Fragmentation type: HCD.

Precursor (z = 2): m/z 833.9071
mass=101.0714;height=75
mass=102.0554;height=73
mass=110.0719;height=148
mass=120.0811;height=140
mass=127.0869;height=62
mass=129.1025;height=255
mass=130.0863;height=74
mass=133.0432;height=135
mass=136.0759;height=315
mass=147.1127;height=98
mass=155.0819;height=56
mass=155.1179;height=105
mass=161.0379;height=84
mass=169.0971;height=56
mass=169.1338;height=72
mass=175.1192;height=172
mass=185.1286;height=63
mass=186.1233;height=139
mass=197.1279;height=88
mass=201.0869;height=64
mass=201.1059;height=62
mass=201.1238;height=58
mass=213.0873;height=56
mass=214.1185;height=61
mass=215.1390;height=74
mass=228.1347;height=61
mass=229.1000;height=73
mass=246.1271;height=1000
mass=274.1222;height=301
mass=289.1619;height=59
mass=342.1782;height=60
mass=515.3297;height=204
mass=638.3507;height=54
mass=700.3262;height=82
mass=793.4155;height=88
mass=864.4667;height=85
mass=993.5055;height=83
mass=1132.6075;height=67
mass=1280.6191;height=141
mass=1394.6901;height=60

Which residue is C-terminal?
Arginine, written R.

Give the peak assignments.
{"y1": 175.1192, "y2": 289.1619, "y4": 515.3297, "y6": 793.4155, "y7": 864.4667, "y8": 993.5055, "y11": 1280.6191, "b2": 274.1222, "a1": 133.0432, "a2": 246.1271, "int. EA": 201.0869, "int. IN": 228.1347, "Imm-E": 102.0554, "Imm-Y": 136.0759}

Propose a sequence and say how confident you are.
C(+57.02)IIGTEEAYDIINR (confidence 99%)

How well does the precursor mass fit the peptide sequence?
Expected m/z 833.9089; deviation -2.1 ppm.

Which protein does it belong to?
Protein farnesyltransferase subunit beta (FNTB, P49356), residues 161 to 174.

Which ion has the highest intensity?
The annotation at m/z 246.1271 is a2, which stands for the first 2 residues (CI), charge 1+, minus CO.

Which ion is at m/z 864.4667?
m/z: 864.4667 | Ion: y7 | Description: the last 7 residues (AYDIINR), charge 1+